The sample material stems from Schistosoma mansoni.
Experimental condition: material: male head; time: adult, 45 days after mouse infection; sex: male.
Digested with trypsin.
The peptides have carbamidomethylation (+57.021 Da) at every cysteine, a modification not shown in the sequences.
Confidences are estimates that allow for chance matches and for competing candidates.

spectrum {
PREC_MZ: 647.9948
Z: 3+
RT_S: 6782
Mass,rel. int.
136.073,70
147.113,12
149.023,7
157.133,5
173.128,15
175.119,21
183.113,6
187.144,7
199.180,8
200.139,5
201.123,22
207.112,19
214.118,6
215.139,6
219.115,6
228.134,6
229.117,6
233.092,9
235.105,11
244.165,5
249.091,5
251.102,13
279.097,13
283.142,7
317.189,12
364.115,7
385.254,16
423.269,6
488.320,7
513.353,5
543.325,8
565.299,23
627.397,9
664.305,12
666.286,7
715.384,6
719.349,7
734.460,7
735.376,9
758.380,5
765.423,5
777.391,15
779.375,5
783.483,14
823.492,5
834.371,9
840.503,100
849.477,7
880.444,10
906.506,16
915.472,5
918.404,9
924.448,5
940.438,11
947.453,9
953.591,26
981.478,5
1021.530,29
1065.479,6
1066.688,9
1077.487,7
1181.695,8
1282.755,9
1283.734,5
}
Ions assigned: y1 175.119; y3 385.254; y4 513.353; y5 627.397; y7 783.483; y8 840.503; y9 953.591; y10 1066.688; y11 1181.695; y12 1282.755; y13^2 715.384; b2 279.097; b14^2 779.375; y8-NH3 823.492; a2 251.102; internal DL-CO 201.123; internal SF-CO 207.112; internal VN 214.118; internal IGG 228.134; internal DL 229.117; internal SF 235.105; internal M[Oxidation]T 249.091; internal M[Oxidation]TD 364.115; imm Y 136.073
Match: YDSFM[Oxidation]TDLIGGVNKPLR (prob. 0.99)
Mods: oxidation on M5
Chemical formula: C86H136N22O27S
Explained intensity: 54%
Bond coverage: 12 of 16